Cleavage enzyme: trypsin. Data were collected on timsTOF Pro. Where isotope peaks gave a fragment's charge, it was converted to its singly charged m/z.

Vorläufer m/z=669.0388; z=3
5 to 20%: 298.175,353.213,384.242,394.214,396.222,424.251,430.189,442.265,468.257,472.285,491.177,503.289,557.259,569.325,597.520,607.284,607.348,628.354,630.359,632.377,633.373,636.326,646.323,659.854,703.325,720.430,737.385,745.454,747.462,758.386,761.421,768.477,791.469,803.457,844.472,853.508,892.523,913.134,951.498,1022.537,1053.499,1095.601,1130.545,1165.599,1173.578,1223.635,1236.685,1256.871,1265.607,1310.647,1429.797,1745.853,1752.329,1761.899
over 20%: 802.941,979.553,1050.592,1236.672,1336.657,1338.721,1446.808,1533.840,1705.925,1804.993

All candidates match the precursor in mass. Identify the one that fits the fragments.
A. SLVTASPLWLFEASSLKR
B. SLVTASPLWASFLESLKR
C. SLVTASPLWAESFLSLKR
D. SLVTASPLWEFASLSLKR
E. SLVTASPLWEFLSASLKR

B, SLVTASPLWASFLESLKR.

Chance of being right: 0.99
Assigned peaks: 632.377 -> y5, 745.454 -> y6, 892.523 -> y7, 979.553 -> y8, 1050.592 -> y9, 1236.672 -> y10, 1446.808 -> y12, 1533.840 -> y13, 802.941 -> y14²⁺, 1705.925 -> y15, 1804.993 -> y16, 298.175 -> SPL internal, 468.257 -> PLWA internal